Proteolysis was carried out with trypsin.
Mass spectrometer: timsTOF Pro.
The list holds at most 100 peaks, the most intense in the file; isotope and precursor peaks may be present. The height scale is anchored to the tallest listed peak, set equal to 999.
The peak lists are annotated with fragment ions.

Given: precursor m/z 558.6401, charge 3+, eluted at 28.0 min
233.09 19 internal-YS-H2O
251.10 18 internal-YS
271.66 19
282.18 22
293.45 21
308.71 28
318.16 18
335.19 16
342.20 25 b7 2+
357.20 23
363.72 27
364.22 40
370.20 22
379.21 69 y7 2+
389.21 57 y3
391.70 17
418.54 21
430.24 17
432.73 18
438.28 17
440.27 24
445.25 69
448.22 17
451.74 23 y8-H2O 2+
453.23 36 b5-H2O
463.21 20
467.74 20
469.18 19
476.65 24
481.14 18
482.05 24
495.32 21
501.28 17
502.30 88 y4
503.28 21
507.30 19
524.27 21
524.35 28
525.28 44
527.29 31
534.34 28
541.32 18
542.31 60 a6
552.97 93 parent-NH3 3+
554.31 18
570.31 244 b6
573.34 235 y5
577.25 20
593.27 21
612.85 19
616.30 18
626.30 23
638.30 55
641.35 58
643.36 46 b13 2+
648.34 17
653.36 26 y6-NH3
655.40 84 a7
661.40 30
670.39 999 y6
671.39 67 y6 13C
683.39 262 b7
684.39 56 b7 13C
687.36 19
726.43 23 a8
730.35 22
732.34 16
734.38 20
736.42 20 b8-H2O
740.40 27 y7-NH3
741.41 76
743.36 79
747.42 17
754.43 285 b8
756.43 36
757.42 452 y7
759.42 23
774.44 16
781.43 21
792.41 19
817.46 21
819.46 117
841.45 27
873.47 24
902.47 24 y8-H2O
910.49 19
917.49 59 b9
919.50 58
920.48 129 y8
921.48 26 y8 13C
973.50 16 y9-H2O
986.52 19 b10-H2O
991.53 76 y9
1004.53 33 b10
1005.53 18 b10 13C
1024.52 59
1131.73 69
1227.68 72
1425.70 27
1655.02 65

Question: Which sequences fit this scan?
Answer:
1. MGKGPVIAYSPAIQNK (confident)

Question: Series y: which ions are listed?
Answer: y3, y4, y5, y6, y7, y8 and y9.

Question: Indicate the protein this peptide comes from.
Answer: Putative aminopeptidase FrvX (SAMN05444388_1213, A0A1M5VX48), residues 260 to 275 (shared; other genes: 1).